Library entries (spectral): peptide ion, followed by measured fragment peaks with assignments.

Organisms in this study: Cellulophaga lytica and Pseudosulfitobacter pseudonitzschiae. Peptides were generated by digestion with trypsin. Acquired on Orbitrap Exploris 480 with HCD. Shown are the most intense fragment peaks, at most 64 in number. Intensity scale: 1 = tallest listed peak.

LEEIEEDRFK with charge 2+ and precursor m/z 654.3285
823.397:1.00 "y6+";1065.523:0.86 "y8+";243.134:0.78 "b2+";215.139:0.67 "a2+";372.177:0.61 "b3+";936.480:0.58 "y7+"
645.251:0.45;217.082:0.38;129.102:0.37 "y1-H2O+";189.087:0.37;533.266:0.35 "y8++";694.351:0.34 "y5+"
644.749:0.33;147.113:0.31 "y1+";597.785:0.30 "y9++";937.461:0.29;639.263:0.29;524.261:0.27 "y8-H2O++"
938.441:0.27;136.076:0.25;630.251:0.24;632.255:0.24;496.240:0.22;1194.562:0.21 "y9+"
588.784:0.21 "y9-H2O++";618.313:0.20;204.134:0.19;631.755:0.19;110.071:0.19;102.055:0.19 "E immonium"
1138.561:0.18;919.960:0.17;1047.515:0.17 "y8-H2O+";346.124:0.17;638.761:0.16;432.256:0.16
622.741:0.16;565.310:0.15 "y4+";450.282:0.15 "y3+";333.178:0.14;284.123:0.14;636.279:0.14
289.186:0.13;1037.511:0.13;120.081:0.13 "F immonium";695.323:0.13;805.384:0.12 "y6-H2O+";155.082:0.12
127.087:0.12;392.196:0.12;647.864:0.11;468.741:0.11 "y7++";432.174:0.11;629.755:0.11
130.086:0.11 "y1-NH3+";199.107:0.11;614.746:0.11;591.323:0.11;249.123:0.10;171.076:0.10
925.951:0.10;884.437:0.10;197.128:0.10;187.144:0.09
Est. probability: 99%

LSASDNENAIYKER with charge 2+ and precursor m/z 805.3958
705.337:1.00 "y12++";595.321:0.97 "y4+";748.853:0.94 "y13++";893.487:0.79 "y7+";796.886:0.74 "precursor-NH3++";669.819:0.71 "y11++"
1338.628:0.64 "y11+";1136.566:0.62 "y9+";1251.597:0.56 "y10+";432.257:0.48 "y3+";779.441:0.46 "y6+";1022.533:0.45 "y8+"
796.389:0.40 "precursor-H2O++";708.404:0.39 "y5+";254.150:0.38 "b3-H2O+";175.119:0.37 "y1+";183.113:0.36 "b2-H2O+";201.124:0.36 "b2+"
1409.663:0.34 "y12+";304.162:0.32 "y2+";740.337:0.31 "y13-NH3++";568.792:0.27 "y9++";173.129:0.20 "a2+";696.823:0.17 "y12-NH3++"
626.301:0.17 "y10++";159.077:0.17 "internal-SA";876.456:0.16 "y7-NH3+";661.307:0.14 "y11-NH3++";1321.610:0.14 "y11-NH3+";739.847:0.14 "y13-H2O++"
1119.540:0.14 "y9-NH3+";787.875:0.14;1234.568:0.13 "y10-NH3+";902.385:0.13 "b9+";1280.545:0.12;474.218:0.12 "b5+"
129.102:0.11;787.386:0.11;1496.688:0.11 "y13+";330.202:0.10;1279.541:0.10;885.363:0.10 "b9-NH3+"
456.207:0.09 "b5-H2O+";696.329:0.09 "y12-H2O++";717.311:0.08 "b7+";361.135:0.08 "internal-SASD";731.338:0.08;359.192:0.08 "b4+"
131.081:0.08 "internal-SA-CO";256.093:0.07;699.299:0.07 "b7-H2O+";857.368:0.07;560.282:0.07;578.288:0.07 "y4-NH3+"
1392.648:0.07 "y12-NH3+";867.341:0.07;209.104:0.07;745.340:0.07;753.845:0.07;617.795:0.06 "y10-NH3++"
884.381:0.06 "b9-H2O+";343.123:0.06;660.809:0.06 "y11-H2O++";631.230:0.06
Est. probability: 99%

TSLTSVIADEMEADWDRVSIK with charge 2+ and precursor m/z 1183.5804
1175.105:1.00;669.367:0.83;131.575:0.77;317.219:0.70;1351.690:0.65;430.305:0.63
1008.546:0.54;1015.566:0.51;919.442:0.51;571.308:0.48 "b6-H2O+";1665.766:0.48;1176.128:0.46
676.348:0.45;1174.609:0.44;553.297:0.43;1593.751:0.43 "y13+";147.114:0.40 "y1+";556.284:0.40
1778.857:0.38 "y15+ isotope";131.519:0.38;903.493:0.38 "y7+";1107.624:0.36;1664.747:0.35 "y14+";658.417:0.35
260.198:0.33 "y2+";589.320:0.33 "b6+";1352.670:0.32;692.362:0.31;969.481:0.30;529.372:0.29
1090.030:0.28;131.631:0.27;129.102:0.27 "y1-H2O+";889.429:0.27 "y15++";1099.557:0.27;284.161:0.26 "b3-H2O+"
1236.660:0.25;1089.561:0.25 "y9+";904.510:0.25;370.221:0.24;1777.864:0.24 "y15+";1054.529:0.21
385.120:0.21;1233.651:0.21;470.266:0.20;1090.550:0.20;1359.709:0.20;902.493:0.20
1349.663:0.20 "y11+";131.560:0.20;1666.750:0.19;602.398:0.19 "y5+";797.912:0.19;454.232:0.19
1464.758:0.18;1033.510:0.18;1130.600:0.18;855.432:0.18;1478.721:0.17 "y12+";694.390:0.17
1018.522:0.17 "y8+";1218.593:0.17 "y10+";452.248:0.17;1249.661:0.17
Est. probability: 99%